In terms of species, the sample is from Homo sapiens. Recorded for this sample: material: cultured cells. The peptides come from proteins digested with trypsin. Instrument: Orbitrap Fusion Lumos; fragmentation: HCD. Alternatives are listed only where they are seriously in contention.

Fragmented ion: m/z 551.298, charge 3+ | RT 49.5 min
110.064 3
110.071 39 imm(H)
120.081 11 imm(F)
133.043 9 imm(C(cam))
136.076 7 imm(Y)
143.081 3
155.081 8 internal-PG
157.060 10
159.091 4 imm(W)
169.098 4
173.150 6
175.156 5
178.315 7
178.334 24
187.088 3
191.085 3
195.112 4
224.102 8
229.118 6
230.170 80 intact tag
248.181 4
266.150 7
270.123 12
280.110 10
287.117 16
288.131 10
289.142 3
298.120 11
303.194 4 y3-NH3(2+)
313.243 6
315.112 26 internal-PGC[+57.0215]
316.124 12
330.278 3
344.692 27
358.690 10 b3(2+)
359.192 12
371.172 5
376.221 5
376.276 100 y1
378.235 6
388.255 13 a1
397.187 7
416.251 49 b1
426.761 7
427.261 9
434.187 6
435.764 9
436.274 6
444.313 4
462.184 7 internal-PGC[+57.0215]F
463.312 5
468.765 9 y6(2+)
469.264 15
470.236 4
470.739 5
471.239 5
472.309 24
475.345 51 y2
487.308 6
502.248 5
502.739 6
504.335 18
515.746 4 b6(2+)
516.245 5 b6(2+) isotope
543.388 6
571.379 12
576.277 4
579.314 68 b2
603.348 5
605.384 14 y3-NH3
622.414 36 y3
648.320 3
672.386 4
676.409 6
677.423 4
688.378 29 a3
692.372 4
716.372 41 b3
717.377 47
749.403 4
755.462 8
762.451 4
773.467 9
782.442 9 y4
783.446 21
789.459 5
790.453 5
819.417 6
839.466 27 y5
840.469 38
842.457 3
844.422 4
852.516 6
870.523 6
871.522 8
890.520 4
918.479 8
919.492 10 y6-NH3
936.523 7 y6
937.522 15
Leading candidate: [+229.1629]-WYHPGC[+57.0215]FVK[+229.1629] 99%
Modifications: a TMT 6/10/11-plex tag on the N-terminus, carbamidomethylation on C6 and a TMT 6/10/11-plex tag on K9; Formula: C74[13C]8H116N16[15N]2O16S; Theoretical neutral mass: 1650.8746 Da; Intensity explained: 52%; Cleavages seen: 8 of 8; Species: Homo sapiens